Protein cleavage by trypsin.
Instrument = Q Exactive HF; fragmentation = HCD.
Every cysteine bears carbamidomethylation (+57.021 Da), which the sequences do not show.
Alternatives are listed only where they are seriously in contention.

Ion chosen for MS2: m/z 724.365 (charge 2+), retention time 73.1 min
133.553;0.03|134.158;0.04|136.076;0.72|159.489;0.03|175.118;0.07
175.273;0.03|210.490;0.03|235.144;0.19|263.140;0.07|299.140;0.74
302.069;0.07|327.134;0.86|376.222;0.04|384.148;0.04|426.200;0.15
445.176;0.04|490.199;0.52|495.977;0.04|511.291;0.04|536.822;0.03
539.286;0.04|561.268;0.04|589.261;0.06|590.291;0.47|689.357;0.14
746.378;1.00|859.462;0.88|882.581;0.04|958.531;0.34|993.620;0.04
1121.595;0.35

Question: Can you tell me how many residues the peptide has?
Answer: It has 12 residues.

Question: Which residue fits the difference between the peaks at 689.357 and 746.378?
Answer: A gap of 57.021 fits glycine (G), residue mass 57.021.

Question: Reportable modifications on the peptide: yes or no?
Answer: No, none to report.

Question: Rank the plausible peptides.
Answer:
#1 YYYVLGVGQTER	99%

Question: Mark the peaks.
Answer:
136.076 → Y immonium
175.118 → y1
235.144 → int(YV-CO)
263.140 → int(YV)
299.140 → a2
327.134 → b2
376.222 → int(YVL)
426.200 → int(YYV)
490.199 → b3
539.286 → int(YYVL)
561.268 → a4
589.261 → b4
590.291 → y5
689.357 → y6
746.378 → y7
859.462 → y8
958.531 → y9
1121.595 → y10

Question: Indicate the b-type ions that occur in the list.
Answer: b2, b3 and b4.

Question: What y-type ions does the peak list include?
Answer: y1, y5, y6, y7, y8, y9 and y10.

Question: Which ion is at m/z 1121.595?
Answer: m/z 1121.595 is labelled y10, which refers to the last 10 residues (YVLGVGQTER), charge 1+.